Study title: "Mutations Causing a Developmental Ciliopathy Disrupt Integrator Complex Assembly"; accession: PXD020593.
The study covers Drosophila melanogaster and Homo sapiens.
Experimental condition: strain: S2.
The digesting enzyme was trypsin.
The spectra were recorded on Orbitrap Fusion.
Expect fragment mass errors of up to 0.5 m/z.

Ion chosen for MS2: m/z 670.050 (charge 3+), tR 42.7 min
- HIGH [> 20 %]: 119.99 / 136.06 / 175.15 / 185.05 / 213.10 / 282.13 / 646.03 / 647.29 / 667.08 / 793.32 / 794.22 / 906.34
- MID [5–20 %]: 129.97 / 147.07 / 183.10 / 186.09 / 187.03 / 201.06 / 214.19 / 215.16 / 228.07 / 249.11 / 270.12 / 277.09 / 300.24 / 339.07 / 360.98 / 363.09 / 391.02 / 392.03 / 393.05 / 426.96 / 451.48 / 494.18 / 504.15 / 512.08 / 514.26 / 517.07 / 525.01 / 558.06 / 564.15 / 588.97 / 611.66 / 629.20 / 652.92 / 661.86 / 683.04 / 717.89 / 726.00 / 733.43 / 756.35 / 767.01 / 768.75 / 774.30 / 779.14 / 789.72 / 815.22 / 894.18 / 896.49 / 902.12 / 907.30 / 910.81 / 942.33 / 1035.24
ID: VLVSLVSGFAELFGTELVK
Assignment confidence: confident, 99%
Mods: none; Formula: C95H154N20O27; Calculated monoisotopic mass: 2007.1292 Da; Cleavages seen: 9 of 18; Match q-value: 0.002; Source protein: Protein CLP1 homolog (cbc, Q7K284); Residues: 28-46; Organism: Drosophila melanogaster; Precursor neutral mass: 2007.128 Da
Annotated peaks:
y1: 147.07
y5: 588.97
y6: 646.03
y7: 793.32
y8: 906.34
y9: 1035.24
b2: 213.10
b5: 512.08
b9 2+: 451.48
y2-H2O: 228.07
y6-NH3: 629.20
b5-H2O: 494.18
a2: 185.05
imm. F: 119.99
y8 isotope: 907.30